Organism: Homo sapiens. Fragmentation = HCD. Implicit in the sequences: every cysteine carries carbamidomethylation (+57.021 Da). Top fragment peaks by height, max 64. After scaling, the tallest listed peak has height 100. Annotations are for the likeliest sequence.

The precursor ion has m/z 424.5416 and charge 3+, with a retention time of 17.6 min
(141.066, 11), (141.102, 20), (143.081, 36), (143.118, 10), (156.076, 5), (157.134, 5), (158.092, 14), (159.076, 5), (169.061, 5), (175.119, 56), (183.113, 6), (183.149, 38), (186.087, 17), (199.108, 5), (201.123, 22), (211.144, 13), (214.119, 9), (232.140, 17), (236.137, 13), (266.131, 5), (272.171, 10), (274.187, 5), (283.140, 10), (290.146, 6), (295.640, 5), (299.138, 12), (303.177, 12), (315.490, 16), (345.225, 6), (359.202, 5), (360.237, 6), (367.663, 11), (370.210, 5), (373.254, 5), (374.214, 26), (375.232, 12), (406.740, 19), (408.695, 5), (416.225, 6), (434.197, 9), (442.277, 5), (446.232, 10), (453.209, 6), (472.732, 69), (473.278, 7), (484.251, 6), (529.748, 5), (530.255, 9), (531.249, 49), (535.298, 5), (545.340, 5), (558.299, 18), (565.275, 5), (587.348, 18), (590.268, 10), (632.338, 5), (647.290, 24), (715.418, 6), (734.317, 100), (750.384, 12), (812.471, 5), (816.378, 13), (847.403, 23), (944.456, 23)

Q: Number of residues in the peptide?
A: 12 amino acid residues.

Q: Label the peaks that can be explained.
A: 143.081 = b2 | 158.092 = y1-NH3 | 175.119 = y1 | 183.113 = internal-IS-H2O | 183.149 = internal-PI-CO | 186.087 = internal-AN | 201.123 = internal-IS | 211.144 = internal-PI | 214.119 = b3 | 283.140 = internal-ANP | 290.146 = y2 | 295.640 = y4 2+ | 367.663 = y6 2+ | 453.209 = y3 | 472.732 = y8 2+ | 529.748 = y9 2+ | 565.275 = y10 2+ | 590.268 = y4 | 647.290 = y5 | 734.317 = y6 | 847.403 = y7 | 944.456 = y8

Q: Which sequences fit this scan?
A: {"AAANPISGHYDR": "99%"}

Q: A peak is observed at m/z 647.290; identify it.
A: The peak at m/z 647.290 belongs to y5, i.e. the last 5 residues (GHYDR), charge 1+.

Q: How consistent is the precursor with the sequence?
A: Error in ppm: -1.9 (calculated m/z 424.5424).

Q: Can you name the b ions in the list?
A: b2 and b3.

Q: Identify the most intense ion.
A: m/z 734.317 is assigned as y6, that is, the last 6 residues (SGHYDR), charge 1+.